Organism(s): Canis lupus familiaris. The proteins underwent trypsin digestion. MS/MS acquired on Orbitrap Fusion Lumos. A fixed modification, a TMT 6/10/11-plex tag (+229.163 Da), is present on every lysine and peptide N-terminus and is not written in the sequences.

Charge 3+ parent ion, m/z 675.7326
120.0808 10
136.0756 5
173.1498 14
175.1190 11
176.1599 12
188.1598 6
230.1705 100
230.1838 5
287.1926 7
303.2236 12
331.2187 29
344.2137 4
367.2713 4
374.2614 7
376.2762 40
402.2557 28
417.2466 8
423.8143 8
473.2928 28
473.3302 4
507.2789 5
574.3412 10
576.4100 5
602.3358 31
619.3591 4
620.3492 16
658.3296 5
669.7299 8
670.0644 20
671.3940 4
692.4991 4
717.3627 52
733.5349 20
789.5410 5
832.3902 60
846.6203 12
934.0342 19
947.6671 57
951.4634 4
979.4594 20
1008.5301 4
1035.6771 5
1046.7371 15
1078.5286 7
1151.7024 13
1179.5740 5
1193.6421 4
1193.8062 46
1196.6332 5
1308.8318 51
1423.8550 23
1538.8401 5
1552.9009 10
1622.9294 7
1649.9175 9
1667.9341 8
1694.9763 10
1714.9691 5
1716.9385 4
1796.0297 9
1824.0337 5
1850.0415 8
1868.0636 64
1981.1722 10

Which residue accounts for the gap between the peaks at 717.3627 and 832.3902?
The spacing comes out at 115.0275. That corresponds to aspartate (D), residue mass 115.0269.

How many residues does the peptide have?
Length: 12 residues.

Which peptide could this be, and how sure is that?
{"TAAEN[+0.9840]DFVTLKK": "99%"}

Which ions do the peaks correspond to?
120.0808	Imm-F
230.1705	intact tag
303.2236	a1
331.2187	b1
367.2713	y2++
374.2614	a2
376.2762	y1
402.2557	b2
423.8143	y3++
473.2928	b3
574.3412	a4
602.3358	b4
669.7299	p-H2O+++
670.0644	p-NH3+++
717.3627	b5
733.5349	y2
832.3902	b6
846.6203	y3
947.6671	y4
951.4634	a7
979.4594	b7
1046.7371	y5
1078.5286	b8
1179.5740	b9
1193.8062	y6
1308.8318	y7
1423.8550	y8
1552.9009	y9
1649.9175	b11
1694.9763	y11

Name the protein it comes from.
Keratin, type II cytoskeletal 2 epidermal (KRT2, Q6EIZ1), residues 288 to 299; number of other genes with the same peptide: 6.

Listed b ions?
b1, b2, b3, b4, b5, b6, b7, b8, b9 and b11.

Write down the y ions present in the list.
y1, y2, y3, y4, y5, y6, y7, y8, y9 and y11.

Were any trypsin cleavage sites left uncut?
It contains 1, located after K11.